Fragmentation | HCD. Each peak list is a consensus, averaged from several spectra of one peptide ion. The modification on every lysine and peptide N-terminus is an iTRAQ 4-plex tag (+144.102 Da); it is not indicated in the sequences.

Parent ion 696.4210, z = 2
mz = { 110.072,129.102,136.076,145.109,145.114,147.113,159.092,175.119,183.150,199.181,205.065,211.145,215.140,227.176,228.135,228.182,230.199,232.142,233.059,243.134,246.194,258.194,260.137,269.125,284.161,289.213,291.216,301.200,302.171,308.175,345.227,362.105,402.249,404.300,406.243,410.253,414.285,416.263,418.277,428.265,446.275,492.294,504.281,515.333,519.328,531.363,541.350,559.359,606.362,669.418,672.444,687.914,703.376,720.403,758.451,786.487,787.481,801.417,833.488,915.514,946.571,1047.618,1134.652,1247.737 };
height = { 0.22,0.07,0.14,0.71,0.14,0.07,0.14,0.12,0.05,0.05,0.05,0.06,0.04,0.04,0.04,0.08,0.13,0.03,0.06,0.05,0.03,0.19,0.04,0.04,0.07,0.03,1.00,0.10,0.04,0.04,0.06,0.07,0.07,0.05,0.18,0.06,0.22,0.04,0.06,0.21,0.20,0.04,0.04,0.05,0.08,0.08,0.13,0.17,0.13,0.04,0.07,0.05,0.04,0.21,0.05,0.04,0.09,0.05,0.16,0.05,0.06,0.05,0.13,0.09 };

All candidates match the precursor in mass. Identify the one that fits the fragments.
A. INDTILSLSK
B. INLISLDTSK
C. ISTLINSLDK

C fits best.

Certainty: 0.99
Fragment ions:
145.11 tag ion
199.18 internal-LI-CO
215.14 internal-TL
227.18 internal-LI
228.14 internal-IN
230.20 a1
258.19 b1
284.16 internal-STL-H2O
291.22 y1
302.17 internal-STL
345.23 b2
406.24 y2
418.28 a3
428.27 b3-H2O
446.28 b3
519.33 y3
531.36 a4
541.35 b4-H2O
559.36 b4
606.36 y4
672.44 b5
687.91 p-NH3^2
703.38 y5-NH3
720.40 y5
786.49 b6
833.49 y6
946.57 y7
1047.62 y8
1134.65 y9